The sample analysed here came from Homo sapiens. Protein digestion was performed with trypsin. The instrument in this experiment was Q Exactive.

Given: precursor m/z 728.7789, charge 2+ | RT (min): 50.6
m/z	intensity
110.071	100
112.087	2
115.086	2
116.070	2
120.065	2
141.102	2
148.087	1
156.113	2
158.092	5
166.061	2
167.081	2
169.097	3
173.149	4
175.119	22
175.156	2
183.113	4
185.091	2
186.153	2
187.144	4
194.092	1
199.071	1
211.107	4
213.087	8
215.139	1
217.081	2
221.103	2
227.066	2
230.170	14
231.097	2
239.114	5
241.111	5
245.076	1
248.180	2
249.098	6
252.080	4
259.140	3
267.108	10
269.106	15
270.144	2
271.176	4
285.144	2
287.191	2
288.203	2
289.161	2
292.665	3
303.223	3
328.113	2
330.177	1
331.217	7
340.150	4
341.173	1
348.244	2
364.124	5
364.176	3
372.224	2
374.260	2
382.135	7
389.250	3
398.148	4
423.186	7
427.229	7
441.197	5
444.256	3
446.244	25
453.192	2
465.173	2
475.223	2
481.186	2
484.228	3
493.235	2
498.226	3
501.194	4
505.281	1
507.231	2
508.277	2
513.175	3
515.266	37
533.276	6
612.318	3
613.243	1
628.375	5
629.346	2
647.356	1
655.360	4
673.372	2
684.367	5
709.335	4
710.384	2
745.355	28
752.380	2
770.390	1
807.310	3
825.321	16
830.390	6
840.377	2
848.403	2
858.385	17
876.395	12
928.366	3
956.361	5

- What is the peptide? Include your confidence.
  (+229.16)-TDS(+79.97)PDMHEDT (very strong)

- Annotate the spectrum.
  120.07  y1
501.19  y4
331.22  b1
446.24  b2
613.24  b3
825.32  b5
956.36  b6
217.08  y2-H2O
515.27  b3-H3PO4
612.32  b4-H3PO4
807.31  b5-H2O
858.39  b6-H3PO4
498.23  b7-H3PO4^2+
303.22  a1
928.37  a6
185.09  internal-PD-CO
213.09  internal-PD
227.07  internal-ED-H2O
239.11  internal-HE-CO
241.11  internal-MH-CO
245.08  internal-ED
249.10  internal-HE-H2O
267.11  internal-HE
269.11  internal-MH
364.12  internal-HED-H2O
382.14  internal-HED
398.15  internal-MHE
481.19  internal-PDMH
513.18  internal-DMHE
110.07  immonium H
230.17  intact tag

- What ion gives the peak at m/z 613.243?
  m/z 613.243 is labelled b3, which refers to the first 3 residues (TDS), charge 1+.